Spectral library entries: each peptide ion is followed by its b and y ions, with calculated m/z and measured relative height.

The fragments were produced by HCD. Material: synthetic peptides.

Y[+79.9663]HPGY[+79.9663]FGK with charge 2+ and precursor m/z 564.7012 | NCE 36
147.113	100	y1
204.134	70	y2
351.203	50	y3
374.657	20	y6++
381.096	999	b2
443.186	40	y7++
535.170	40	b4
594.232	40	y4
651.254	100	y5
748.307	619	y6
778.200	70	b5
982.290	20	b7

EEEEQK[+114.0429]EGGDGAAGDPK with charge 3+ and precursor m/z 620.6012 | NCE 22
147.113	10	y1
244.166	999	y2
259.092	250	b2
279.648	20	y6++
308.158	60	y7++
359.193	20	y3
365.672	60	y8++
388.135	60	b3
394.183	50	y9++
416.214	270	y4
422.693	140	y10++
444.191	30	b6++
487.251	539	y5
508.712	80	b7++
517.178	50	b4
537.223	20	b8++
558.288	160	y6
565.733	20	b9++
608.284	519	y12++
615.310	410	y7
623.247	70	b10++
645.236	80	b5
651.758	30	b11++
672.313	290	y13++
687.276	70	b12++
722.795	40	b13++
730.337	150	y8
736.834	190	y14++
787.358	200	y9
801.356	330	y15++
808.819	330	b15++
844.380	440	y10
865.877	30	y16++
887.374	50	b6
973.422	130	y11
1016.417	40	b7

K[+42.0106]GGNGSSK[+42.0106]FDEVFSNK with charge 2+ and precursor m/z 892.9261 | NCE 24
147.113	80	y1
228.134	160	b2
261.156	200	y2
285.156	170	b3
348.188	659	y3
399.199	390	b4
456.220	140	b5
495.256	999	y4
543.252	90	b6
594.325	300	y5
596.267	20	b11++
630.284	70	b7
693.830	20	y12++
723.367	290	y6
750.852	20	y13++
779.363	190	y14++
800.390	100	b8
807.873	110	y15++
838.394	410	y7
947.458	130	b9
985.463	589	y8
1062.485	180	b10
1155.568	310	y9
1191.528	150	b11
1242.600	490	y10
1290.596	330	b12
1329.632	280	y11
1386.654	420	y12
1437.664	180	b13
1500.697	90	y13
1524.697	20	b14
1557.718	150	y14
1614.740	100	y15
1638.740	20	b15

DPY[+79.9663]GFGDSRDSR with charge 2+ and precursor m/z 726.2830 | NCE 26
262.151	170	y2
498.728	40	y9++
620.311	50	y5
668.770	999	y11++
792.359	10	y7
832.255	40	b7
1075.388	50	b9
1190.415	110	b10

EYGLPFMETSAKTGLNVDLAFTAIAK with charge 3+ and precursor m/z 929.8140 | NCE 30
147.113	118	y1
218.150	132	y2
293.113	176	b2
331.234	88	y3
350.135	735	b3
402.271	103	y4
463.219	73	b4
503.319	103	y5
650.387	103	y6
707.340	29	b6
721.424	176	y7
816.970	29	y16++
834.508	162	y8
860.486	73	y17++
911.009	147	y18++
949.535	235	y9
975.531	147	y19++
1041.051	206	y20++
1048.604	88	y10
1114.585	103	y21++
1163.112	999	y22++
1248.164	59	y24++
1275.731	44	y12
1332.752	118	y13
1433.800	132	y14
1561.895	44	y15

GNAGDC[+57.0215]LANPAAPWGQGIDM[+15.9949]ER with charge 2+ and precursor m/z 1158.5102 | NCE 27
175.119	30	y1
304.162	10	y2
415.157	20	b5
451.197	80	y3
566.224	70	y4
575.188	20	b6
679.308	10	y5
688.272	50	b7
722.338	20	y13++
736.329	90	y6
759.309	80	b8
864.388	30	y7
873.352	140	b9
921.409	130	y8
970.405	20	b10
1041.442	60	b11
1107.489	30	y9
1112.479	270	b12
1204.542	999	y10
1275.579	210	y11
1346.616	40	y12
1395.611	20	b14
1443.669	559	y13
1557.711	130	y14
1580.691	10	b16
1628.749	70	y15